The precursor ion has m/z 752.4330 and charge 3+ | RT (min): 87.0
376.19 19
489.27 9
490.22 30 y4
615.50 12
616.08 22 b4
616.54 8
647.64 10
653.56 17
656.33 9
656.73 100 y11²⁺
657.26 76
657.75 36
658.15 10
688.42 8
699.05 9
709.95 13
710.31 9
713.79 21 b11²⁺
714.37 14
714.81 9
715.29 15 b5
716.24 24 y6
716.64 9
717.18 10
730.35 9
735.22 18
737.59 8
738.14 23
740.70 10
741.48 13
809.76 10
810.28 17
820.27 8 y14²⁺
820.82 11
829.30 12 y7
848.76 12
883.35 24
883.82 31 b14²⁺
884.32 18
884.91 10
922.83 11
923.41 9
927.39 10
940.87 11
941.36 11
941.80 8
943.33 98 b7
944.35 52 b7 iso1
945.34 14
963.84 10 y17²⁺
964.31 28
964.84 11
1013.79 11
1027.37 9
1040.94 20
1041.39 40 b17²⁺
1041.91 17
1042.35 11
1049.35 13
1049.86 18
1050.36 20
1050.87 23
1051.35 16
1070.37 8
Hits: {"(tmt)-VTGEVLDILTRLPESVER": 0.99}
Formula: C96[13C]4H172N25[15N]O32 | Error: +1.6 ppm | Share of listed intensity explained: 38% | Bond coverage: 8 of 17 | From protein: Flotillin-1 (FLOT1, O75955) | Residues: 393-410 | Neutral mass: 2254.277 Da

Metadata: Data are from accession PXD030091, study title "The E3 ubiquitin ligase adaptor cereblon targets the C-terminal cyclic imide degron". The study's record names Homo sapiens and Bos taurus. The study maps C-terminal cyclic imide post-translational modifications in proteins and tests whether the E3 ligase adaptor cereblon recognises them as degrons. Proteomes of tissues (red blood cells, bovine lens) and human cell lines were profiled by TMT-labelled quantitative proteomics to see how cereblon regulates these modifications globally. The peptides come from proteins digested with trypsin. These are CID spectra acquired on Orbitrap Fusion Lumos. MS2 resolution: low (0.5 m/z tolerance).